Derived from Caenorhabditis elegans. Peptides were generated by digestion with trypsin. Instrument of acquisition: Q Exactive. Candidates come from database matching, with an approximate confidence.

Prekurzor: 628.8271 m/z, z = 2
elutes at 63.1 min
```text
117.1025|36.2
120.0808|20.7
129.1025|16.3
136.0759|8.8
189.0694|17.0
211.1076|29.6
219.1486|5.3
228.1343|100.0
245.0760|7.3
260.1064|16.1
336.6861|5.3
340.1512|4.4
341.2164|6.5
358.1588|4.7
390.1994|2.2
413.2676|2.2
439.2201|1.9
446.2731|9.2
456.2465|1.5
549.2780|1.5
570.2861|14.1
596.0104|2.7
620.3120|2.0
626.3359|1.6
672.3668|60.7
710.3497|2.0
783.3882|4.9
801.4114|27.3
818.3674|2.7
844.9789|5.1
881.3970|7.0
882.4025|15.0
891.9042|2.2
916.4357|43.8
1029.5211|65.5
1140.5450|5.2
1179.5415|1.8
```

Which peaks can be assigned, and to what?
446.2731 y4
672.3668 y6
336.6861 y6^2
801.4114 y7
916.4357 y8
1029.5211 y9
228.1343 b2
341.2164 b3
456.2465 b4
1140.5450 y10-NH3
570.2861 y10-H2O^2
211.1076 b2-NH3
439.2201 b4-NH3
881.3970 b8-NH3
620.3120 precursor-NH3^2
245.0760 int(DE)
340.1512 int(IDE-H2O)
358.1588 int(IDE)

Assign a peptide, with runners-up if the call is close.
VQIDEPESAIR
Est. probability: 0.99

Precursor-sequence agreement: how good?
The error is -0.9 ppm relative to the theoretical m/z of 628.8277.

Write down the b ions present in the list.
b2, b3 and b4.

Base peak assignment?
The ion b2 gives the peak at m/z 228.1343; it corresponds to the first 2 residues (VQ), charge 1+.